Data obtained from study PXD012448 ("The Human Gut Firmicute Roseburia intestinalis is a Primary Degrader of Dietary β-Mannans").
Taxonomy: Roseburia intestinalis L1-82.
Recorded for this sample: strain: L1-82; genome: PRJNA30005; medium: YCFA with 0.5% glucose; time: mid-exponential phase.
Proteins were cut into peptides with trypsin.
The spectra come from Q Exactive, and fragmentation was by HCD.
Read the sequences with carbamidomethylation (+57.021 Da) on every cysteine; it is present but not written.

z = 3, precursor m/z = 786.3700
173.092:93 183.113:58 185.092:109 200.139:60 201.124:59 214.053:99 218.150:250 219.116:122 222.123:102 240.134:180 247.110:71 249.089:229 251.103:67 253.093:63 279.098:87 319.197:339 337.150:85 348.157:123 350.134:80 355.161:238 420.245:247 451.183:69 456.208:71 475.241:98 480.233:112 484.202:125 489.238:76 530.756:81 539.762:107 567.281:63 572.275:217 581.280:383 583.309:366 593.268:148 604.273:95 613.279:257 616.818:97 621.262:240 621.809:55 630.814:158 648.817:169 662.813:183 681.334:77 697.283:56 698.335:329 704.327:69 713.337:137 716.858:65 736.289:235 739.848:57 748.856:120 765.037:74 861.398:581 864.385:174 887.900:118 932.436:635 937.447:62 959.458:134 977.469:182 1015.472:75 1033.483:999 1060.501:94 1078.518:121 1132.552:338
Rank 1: (pyro)-QKDEHDKITM(ox)VTAYDYTTAK
How sure: very strong
Not ruled out: none in contention
Chemical formula: C102H157N25O37S
Mass error: -0.5 ppm
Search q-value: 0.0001
Protein: 3-methyl-2-oxobutanoate hydroxymethyltransferase (panB, C7GCJ1)
Position in protein: 13-32
Precursor neutral mass: 2356.088 Da
Peaks accounted for: 218.150 [y_2] | 319.197 [y_3] | 420.245 [y_4] | 583.309 [y_5] | 698.335 [y_6] | 861.398 [y_7] | 932.436 [y_8] | 1033.483 [y_9] | 1132.552 [y_10] | 937.447 [y_16^2] | 240.134 [b_2] | 355.161 [b_3] | 484.202 [b_4] | 621.262 [b_5] | 736.289 [b_6] | 864.385 [b_7] | 977.469 [b_8] | 489.238 [b_8^2] | 1078.518 [b_9] | 539.762 [b_9^2] | 613.279 [b_10^2] | 662.813 [b_11^2] | 713.337 [b_12^2] | 748.856 [b_13^2] | 887.900 [b_15^2] | 200.139 [y_2-H2O] | 201.124 [y_2-NH3] | 1015.472 [y_9-H2O] | 222.123 [b_2-H2O] | 337.150 [b_3-H2O] | 959.458 [b_8-H2O] | 480.233 [b_8-H2O^2] | 1060.501 [b_9-H2O] | 530.756 [b_9-H2O^2] | 604.273 [b_10-H2O^2] | 704.327 [b_12-H2O^2] | 739.848 [b_13-H2O^2] | 456.208 [a_4] | 593.268 [a_5] | 765.037 [precursor-CH4SO^3] | 173.092 [int TA] | 219.116 [int M(ox)V-CO] | 247.110 [int M(ox)V] | 249.089 [int TM(ox)] | 251.103 [int YD-CO] | 253.093 [int HD] | 279.098 [int YD] | 348.157 [int TM(ox)V] | 350.134 [int AYD] | 451.183 [int TAYD]